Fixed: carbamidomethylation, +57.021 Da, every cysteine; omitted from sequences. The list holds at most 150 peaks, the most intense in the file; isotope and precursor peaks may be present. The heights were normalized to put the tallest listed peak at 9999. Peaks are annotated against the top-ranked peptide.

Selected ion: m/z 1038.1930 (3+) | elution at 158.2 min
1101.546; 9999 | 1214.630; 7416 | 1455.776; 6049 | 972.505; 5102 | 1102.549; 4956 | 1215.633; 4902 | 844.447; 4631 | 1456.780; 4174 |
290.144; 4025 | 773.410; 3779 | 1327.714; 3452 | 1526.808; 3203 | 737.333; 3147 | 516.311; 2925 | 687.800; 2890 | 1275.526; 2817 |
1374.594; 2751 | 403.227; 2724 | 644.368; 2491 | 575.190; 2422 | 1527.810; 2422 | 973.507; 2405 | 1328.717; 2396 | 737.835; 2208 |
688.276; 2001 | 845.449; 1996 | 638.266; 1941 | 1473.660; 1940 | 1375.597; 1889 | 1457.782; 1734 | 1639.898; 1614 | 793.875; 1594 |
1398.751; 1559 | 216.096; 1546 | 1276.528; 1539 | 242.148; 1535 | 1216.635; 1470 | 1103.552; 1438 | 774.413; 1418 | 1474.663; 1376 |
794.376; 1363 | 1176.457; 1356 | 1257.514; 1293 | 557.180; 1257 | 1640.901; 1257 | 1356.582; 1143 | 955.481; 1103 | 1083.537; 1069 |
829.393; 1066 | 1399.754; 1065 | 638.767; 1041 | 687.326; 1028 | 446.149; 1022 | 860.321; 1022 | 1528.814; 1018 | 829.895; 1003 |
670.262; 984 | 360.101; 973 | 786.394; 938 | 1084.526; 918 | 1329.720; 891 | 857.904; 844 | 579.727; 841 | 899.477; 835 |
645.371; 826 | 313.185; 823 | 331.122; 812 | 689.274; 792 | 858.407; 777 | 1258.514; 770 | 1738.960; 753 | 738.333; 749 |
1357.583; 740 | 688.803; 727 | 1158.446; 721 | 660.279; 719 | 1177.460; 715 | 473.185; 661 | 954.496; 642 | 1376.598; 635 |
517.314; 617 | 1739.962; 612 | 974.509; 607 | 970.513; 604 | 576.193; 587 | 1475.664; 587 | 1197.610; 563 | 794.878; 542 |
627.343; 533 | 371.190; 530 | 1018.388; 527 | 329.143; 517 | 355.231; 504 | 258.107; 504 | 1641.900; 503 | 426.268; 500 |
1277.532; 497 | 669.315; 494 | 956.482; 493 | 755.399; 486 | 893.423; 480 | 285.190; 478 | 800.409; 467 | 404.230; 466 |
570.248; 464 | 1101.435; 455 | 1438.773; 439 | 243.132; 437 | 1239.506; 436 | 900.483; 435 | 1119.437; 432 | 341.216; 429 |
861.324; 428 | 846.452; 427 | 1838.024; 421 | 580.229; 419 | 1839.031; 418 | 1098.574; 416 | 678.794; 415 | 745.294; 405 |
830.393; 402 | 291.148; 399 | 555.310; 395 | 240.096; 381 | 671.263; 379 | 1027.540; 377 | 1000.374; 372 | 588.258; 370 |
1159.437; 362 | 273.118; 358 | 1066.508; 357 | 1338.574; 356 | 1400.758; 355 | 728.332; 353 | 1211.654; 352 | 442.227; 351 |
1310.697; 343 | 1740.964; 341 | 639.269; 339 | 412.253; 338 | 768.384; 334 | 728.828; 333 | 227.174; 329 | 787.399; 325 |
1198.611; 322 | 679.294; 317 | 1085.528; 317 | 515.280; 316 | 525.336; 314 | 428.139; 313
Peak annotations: y_2 +DR (290.144), y_3 +L (403.227), y_4 +L (516.311), y_5 +Q (644.368), y_6 +E (773.410), y_7 +A (844.447), y_8 +Q (972.505), y_9 +E (1101.546), y_10 +L (1214.630), y_11 +L (1327.714), y_12 +A (1398.751), y_13 +G (1455.776), y_14 +A (1526.808), y_15 +L (1639.898), y_16 +V (1738.960), y_17 +V (1838.024), b_2 +SQ (216.096), b_3 +D (331.122), b_4 +D (446.149), b_5 +E (575.190), b_6 +I (688.276), b_7 +G (745.294), b_8 +D (860.321), b_10 +GT (1018.388), b_11 +T (1119.437), b_12 +G (1176.457), b_13 +V (1275.526), b_14 +V (1374.594), b_15 +V (1473.660), y_2-17 (273.118), y_5-17 (627.343), y_6-18 (755.399), y_8-18 (954.496), y_8-17 (955.481), y_9-18 (1083.537), y_9-17 (1084.526), y_10-17 (1197.610), y_11-17 (1310.697), b_4-18 (428.139), b_5-18 (557.180), b_6-18 (670.262), b_10-18 (1000.374), b_11-18 (1101.435), b_12-18 (1158.446), b_13-18 (1257.514), b_14-18 (1356.582), a_6 (660.279), int LL (227.174), int EQ-18 (240.096), int QL (242.148), int EI (243.132), int EQ (258.107), int LAGA (313.185), int EQA (329.143), int VLAG (341.216), int QLL (355.231), int DDE (360.101), int LEQ (371.190), int LEQA (442.227), int DDEI (473.185), y_2 iso1 (291.148), y_3 iso1 (404.230), y_4 iso1 (517.314), b_5 iso1 (576.193), y_5 iso1 (645.371), b_6-18 iso1 (671.263), b_6 iso1 (689.274), y_6 iso1 (774.413), y_7 iso1 (845.449), y_7 iso2 (846.452), b_8 iso1 (861.324), y_8-17 iso1 (956.482), y_8 iso1 (973.507), y_8 iso2 (974.509), y_9-17 iso1 (1085.528), y_9 iso1 (1102.549), y_9 iso2 (1103.552), b_12 iso1 (1177.460), y_10-17 iso1 (1198.611), y_10 iso1 (1215.633), y_10 iso2 (1216.635), b_13-18 iso1 (1258.514), b_13 iso1 (1276.528), b_13 iso2 (1277.532), y_11 iso1 (1328.717), y_11 iso2 (1329.720), b_14-18 iso1 (1357.583), b_14 iso1 (1375.597), b_14 iso2 (1376.598), y_12 iso1 (1399.754), y_12 iso2 (1400.758), y_13 iso1 (1456.780), y_13 iso2 (1457.782), b_15 iso1 (1474.663), b_15 iso2 (1475.664), y_14 iso1 (1527.810), y_14 iso2 (1528.814), y_15 iso1 (1640.901), y_15 iso2 (1641.900), y_16 iso1 (1739.962), y_16 iso2 (1740.964), y_17 iso1 (1839.031)
Proposed sequence: SQDDEIGDGTTGVVVLAGALLEQAEQLLDR
Confidence in the match: almost certain, 99%
Other possibilities: none
Calculated monoisotopic mass: 3111.5572 Da; Mass error: +0.0 ppm; Matched intensity: 81%; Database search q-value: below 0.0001; Organism: Sparus aurata; Measured neutral mass: 3111.557 Da; Order taken from the database: S1-Q2, G9-T10, D29-R30

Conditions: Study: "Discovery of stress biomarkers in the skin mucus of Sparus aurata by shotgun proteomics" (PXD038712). Sample organism: Sparus aurata. Sample details: material: skin mucus; treatment: hypoxia. enzyme=trypsin. The mass spectrometer was Q Exactive.